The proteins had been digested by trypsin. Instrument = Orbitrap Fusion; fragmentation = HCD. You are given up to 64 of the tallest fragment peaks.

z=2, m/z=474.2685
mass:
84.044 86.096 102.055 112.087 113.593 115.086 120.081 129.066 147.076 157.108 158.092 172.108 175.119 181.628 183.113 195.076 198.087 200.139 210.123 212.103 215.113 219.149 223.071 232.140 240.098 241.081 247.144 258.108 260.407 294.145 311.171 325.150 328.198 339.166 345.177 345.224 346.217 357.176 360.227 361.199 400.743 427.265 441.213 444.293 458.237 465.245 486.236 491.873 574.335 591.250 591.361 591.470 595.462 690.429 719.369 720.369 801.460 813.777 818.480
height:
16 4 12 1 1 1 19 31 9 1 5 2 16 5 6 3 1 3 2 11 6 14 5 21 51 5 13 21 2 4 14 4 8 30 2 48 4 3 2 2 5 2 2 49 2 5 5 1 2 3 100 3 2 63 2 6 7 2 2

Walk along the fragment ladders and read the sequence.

A neutral mass of 946.522 Da follows from the precursor at m/z 474.2685 with charge 2+.

y ions read from the C-terminal end; the starting point is water plus a proton (19.018):
y1 175.119: +156.101 = R
y2 232.140: +57.021 = G
y3 345.224: +113.084 = L/I
y4 444.293: +99.069 = V
y5 591.361: +147.068 = F
y6 690.429: +99.068 = V
y7 818.480: +128.051 = Q
From the last y ion up to MH+: 129.05 = E

b series from the N-terminal end, starting value H+ (1.007):
b2 258.108: +257.101 = a gap (could be A + W, or E + Q, in either order)
b3 357.176: +99.068 = V

Matched to EQVFVLGR, 946.524 Da calc. The ladders do not distinguish L from I.

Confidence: 99%
Fragment assignments: 175.119 y1 +R, 232.140 y2 +G, 345.224 y3 +L, 444.293 y4 +V, 591.361 y5 +F, 690.429 y6 +V, 818.480 y7 +Q, 258.108 b2 +EQ, 357.176 b3 +V, 157.108 y1-H2O, 158.092 y1-NH3, 215.113 y2-NH3, 328.198 y3-NH3, 427.265 y4-NH3, 574.335 y5-NH3, 801.460 y7-NH3, 240.098 b2-H2O, 241.081 b2-NH3, 339.166 b3-H2O, 486.236 b4-H2O, 102.055 a1, 219.149 int(VF-CO), 247.144 int(VF), 360.227 int(FVL), 84.044 immonium E-H2O, 86.096 immonium L/I, 112.087 immonium R-NH3, 120.081 immonium F